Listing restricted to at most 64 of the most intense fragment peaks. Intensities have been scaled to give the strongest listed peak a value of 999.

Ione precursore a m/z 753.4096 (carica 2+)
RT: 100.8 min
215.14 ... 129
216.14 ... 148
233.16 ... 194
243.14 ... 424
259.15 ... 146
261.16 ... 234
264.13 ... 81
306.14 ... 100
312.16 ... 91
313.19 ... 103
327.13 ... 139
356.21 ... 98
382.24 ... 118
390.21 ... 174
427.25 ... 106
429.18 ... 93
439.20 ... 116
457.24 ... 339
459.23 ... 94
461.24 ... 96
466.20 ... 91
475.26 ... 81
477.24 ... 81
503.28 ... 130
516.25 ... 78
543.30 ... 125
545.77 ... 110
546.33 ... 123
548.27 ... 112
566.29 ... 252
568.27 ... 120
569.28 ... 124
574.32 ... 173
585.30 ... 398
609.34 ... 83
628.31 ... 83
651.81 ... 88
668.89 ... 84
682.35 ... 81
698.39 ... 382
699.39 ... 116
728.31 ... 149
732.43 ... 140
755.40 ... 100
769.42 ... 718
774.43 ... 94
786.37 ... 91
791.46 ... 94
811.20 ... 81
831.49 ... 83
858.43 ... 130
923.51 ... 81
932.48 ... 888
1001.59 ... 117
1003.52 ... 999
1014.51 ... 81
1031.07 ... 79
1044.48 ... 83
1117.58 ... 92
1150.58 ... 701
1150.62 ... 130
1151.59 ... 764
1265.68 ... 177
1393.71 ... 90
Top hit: LEIFAYALQYFK
Probability: 0.99
PTMs: none; Molecular formula: C76H108N14O18; Calculated mass: 1504.7966 Da; Mass error: +5.3 ppm; From protein: Heat shock 70 kDa protein 12A (HSPA12A, O43301); Residues: 166-177; Species: Homo sapiens
Fragment annotation:
- 457.24: y3
- 585.30: y4
- 698.39: y5
- 769.42: y6
- 932.48: y7
- 1003.52: y8
- 1150.58: y9
- 243.14: b2
- 356.21: b3
- 503.28: b4
- 574.32: b5
- 568.27: y4-NH3
- 546.33: a5
- 233.16: internal IF-CO
- 261.16: internal IF
- 306.14: internal AYA
- 1151.59: y9 isotope

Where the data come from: The analysed material came from Homo sapiens. Conditions of this sample: material: cerebral cortex; clinical group: chronic traumatic encephalopathy; extract: sarkosyl-insoluble fraction. The digest was prepared with trypsin. The mass spectrometer used for acquisition was timsTOF Pro.